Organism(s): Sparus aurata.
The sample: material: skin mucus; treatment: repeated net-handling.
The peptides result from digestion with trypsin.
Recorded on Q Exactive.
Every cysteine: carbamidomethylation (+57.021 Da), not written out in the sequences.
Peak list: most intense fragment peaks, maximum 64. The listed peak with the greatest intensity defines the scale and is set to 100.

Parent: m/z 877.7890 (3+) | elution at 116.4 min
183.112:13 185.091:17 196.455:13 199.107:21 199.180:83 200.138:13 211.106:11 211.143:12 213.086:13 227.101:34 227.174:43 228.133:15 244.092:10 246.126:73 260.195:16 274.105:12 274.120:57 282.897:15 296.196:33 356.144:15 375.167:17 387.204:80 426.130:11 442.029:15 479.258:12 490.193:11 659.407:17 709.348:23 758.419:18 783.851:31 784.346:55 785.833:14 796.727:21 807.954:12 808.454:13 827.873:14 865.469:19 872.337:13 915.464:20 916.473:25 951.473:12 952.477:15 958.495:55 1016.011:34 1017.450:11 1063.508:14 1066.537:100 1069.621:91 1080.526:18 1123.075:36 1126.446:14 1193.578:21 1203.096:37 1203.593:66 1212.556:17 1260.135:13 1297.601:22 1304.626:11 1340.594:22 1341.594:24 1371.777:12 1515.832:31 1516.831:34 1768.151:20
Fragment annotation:
185.091: PD-CO internal
199.180: a2
200.138: NL-CO internal
213.086: PD internal
227.174: b2
228.133: NL internal
246.126: LC-CO internal
260.195: y2
274.105: TDG internal
274.120: LC internal
375.167: CLT internal
387.204: b3
490.193: CLTD internal
659.407: y6
758.419: y15²⁺
807.954: y16²⁺
808.454: y16²⁺ M+1
865.469: y17²⁺
958.495: y19²⁺
1016.011: y20²⁺
1017.450: b9
1066.537: y21²⁺
1069.621: y10
1123.075: y22²⁺
1203.096: y23²⁺
1203.593: y23²⁺ M+1
1371.777: y13
1515.832: y15
1516.831: y15 M+1
Best hit: ILCLTDGEDVGSSSKPDVVTANLIK
Match probability: 99%
Elemental formula: C112H191N29O41S | Calculated mass: 2630.3473 Da | Precursor error: -0.8 ppm | Share of listed intensity explained: 61% | Bond coverage: 12 of 24 | Taxon: Sparus aurata | Observed mass: 2630.345 Da